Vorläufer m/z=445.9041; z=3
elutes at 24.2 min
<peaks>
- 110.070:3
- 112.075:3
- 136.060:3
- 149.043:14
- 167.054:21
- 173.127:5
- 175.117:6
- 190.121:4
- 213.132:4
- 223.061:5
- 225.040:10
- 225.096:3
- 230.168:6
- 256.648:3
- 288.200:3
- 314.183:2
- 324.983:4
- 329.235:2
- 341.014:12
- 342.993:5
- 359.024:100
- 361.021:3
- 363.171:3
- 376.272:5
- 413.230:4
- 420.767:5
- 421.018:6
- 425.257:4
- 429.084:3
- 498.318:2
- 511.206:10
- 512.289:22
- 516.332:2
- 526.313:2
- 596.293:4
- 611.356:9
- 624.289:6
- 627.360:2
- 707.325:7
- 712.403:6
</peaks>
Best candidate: [TMT6plex]-S[Phospho]GGITVSHLR
ID confidence: firm, 99%
Formula: C51[13C]4H96N16[15N]O19P; Theoretical neutral mass: 1334.6911 Da; Precursor mass error: -0.4 ppm; Intensity explained: 31%; Bond coverage: 7 of 9; From protein: Pyruvate:ferredoxin oxidoreductase (CA_C2229, Q97GY6); Neutral mass: 1334.690 Da
Interpreted peaks:
<peaks>
- 110.070:3 = Imm-H
- 112.075:3 = none
- 136.060:3 = none
- 149.043:14 = none
- 167.054:21 = none
- 173.127:5 = none
- 175.117:6 = y1
- 190.121:4 = none
- 213.132:4 = y3++
- 223.061:5 = none
- 225.040:10 = none
- 225.096:3 = none
- 230.168:6 = intact tag
- 256.648:3 = y4++
- 288.200:3 = y2
- 314.183:2 = none
- 324.983:4 = none
- 329.235:2 = none
- 341.014:12 = none
- 342.993:5 = none
- 359.024:100 = none
- 361.021:3 = none
- 363.171:3 = none
- 376.272:5 = none
- 413.230:4 = b3-H3PO4
- 420.767:5 = none
- 421.018:6 = none
- 425.257:4 = y3
- 429.084:3 = none
- 498.318:2 = none
- 511.206:10 = b3
- 512.289:22 = y4
- 516.332:2 = none
- 526.313:2 = b4-H3PO4
- 596.293:4 = a4
- 611.356:9 = y5
- 624.289:6 = b4
- 627.360:2 = b5-H3PO4
- 707.325:7 = b5-H2O
- 712.403:6 = y6
</peaks>

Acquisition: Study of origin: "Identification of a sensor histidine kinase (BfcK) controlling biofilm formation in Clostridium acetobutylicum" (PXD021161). Material from Clostridium acetobutylicum was analysed. Sample conditions: medium: P2 fermentation medium. Peptides were produced with trypsin as the protease. Recorded with HCD fragmentation (instrument: Q Exactive).